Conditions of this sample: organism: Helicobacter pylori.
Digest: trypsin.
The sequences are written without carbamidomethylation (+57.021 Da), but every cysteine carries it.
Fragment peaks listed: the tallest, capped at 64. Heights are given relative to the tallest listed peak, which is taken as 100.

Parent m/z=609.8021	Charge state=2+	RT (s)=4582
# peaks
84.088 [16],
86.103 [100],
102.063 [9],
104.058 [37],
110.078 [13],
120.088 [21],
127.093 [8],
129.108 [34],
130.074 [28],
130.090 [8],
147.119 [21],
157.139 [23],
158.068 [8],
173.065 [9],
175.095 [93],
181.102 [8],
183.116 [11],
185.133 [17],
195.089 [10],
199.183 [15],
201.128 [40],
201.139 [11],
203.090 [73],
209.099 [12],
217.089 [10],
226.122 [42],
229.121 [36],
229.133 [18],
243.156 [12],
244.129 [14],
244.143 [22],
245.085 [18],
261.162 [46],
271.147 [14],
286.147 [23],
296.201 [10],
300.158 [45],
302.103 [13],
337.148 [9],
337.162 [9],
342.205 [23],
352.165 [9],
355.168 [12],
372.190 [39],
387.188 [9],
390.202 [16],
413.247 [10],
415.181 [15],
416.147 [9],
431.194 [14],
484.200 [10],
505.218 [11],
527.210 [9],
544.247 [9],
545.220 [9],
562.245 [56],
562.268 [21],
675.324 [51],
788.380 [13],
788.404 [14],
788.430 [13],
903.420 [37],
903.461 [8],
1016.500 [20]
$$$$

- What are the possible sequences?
  MALDLLGDENK
Estimated confidence: 0.99
Other candidates: none in contention

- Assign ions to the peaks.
  175.095 a2, 203.090 b2, 562.245 y5, 675.324 y6, 261.162 y2, 300.158 int. ALD, 372.190 y3-H2O, 342.205 int. LDL, 1016.500 y9, 390.202 y3, 415.181 int. LGDE, 244.129 y2-NH3, 431.194 b4, 788.404 y7, 302.103 int. GDE, 505.218 y4, 545.220 y5-NH3, 544.247 y5-H2O, 130.090 y1-NH3, 903.461 y8

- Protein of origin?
  Amino acid binding protein (cjaA, Q9RNF9, Helicobacter pylori), residues 85 to 95; the same sequence is also encoded elsewhere (other genes: 37).

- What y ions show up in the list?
  y2, y3, y4, y5, y6, y7, y8 and y9.